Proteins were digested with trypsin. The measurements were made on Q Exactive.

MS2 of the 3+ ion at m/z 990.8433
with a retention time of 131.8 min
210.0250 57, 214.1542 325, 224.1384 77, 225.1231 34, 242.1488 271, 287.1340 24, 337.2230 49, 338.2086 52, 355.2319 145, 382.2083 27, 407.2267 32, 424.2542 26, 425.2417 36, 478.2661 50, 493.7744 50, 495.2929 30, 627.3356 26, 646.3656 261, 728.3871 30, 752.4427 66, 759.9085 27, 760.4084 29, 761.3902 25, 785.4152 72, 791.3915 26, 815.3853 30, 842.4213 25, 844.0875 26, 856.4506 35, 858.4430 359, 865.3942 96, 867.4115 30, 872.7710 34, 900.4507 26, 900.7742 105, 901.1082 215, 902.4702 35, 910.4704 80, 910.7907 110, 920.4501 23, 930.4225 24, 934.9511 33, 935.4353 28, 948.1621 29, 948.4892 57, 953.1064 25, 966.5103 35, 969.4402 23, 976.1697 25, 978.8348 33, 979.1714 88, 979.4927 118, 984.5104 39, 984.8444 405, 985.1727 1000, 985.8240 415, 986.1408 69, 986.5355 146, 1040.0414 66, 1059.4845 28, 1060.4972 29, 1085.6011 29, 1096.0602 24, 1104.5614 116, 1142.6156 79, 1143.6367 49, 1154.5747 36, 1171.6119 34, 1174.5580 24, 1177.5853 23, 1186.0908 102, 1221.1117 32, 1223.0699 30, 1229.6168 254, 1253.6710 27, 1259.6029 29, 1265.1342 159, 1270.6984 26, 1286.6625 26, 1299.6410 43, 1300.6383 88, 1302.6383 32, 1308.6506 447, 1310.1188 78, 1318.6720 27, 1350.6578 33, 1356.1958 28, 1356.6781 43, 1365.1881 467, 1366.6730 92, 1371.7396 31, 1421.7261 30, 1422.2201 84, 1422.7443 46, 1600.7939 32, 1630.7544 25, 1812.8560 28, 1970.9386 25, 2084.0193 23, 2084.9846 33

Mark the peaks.
* 214.1542 = a2
* 224.1384 = b2-H2O
* 225.1231 = b2-NH3
* 242.1488 = b2
* 287.1340 = int TQG
* 337.2230 = b3-H2O
* 338.2086 = b3-NH3
* 355.2319 = b3
* 424.2542 = b4-H2O
* 425.2417 = b4-NH3
* 493.7744 = y8++
* 495.2929 = b5-H2O
* 627.3356 = y11-NH3++
* 646.3656 = y5
* 759.9085 = y13++
* 760.4084 = y13++ M+1
* 761.3902 = y6
* 791.3915 = b13-H2O++
* 858.4430 = y7
* 902.4702 = y15++
* 934.9511 = b16-NH3++
* 966.5103 = y16++
* 984.8444 = prec-H2O+++
* 985.1727 = prec-NH3+++
* 986.5355 = y8
* 1040.0414 = y17++
* 1085.6011 = y9
* 1096.0602 = y18-NH3++
* 1104.5614 = y18++
* 1142.6156 = y10
* 1154.5747 = b20-NH3++
* 1177.5853 = y19-NH3++
* 1186.0908 = y19++
* 1221.1117 = y20-NH3++
* 1229.6168 = y20++
* 1253.6710 = y11-NH3
* 1265.1342 = y21++
* 1270.6984 = y11
* 1299.6410 = y22-H2O++
* 1308.6506 = y22++
* 1356.1958 = y23-H2O++
* 1356.6781 = y23-NH3++
* 1365.1881 = y23++
* 1371.7396 = y12
* 1421.7261 = y24++
* 1422.2201 = y24++ M+1

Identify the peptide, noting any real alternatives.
{"QLLSASYEFQREFTQGVKPDWTIAR": "99%"}

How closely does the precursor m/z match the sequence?
m/z (calc) = 990.8418; error = +1.5 ppm.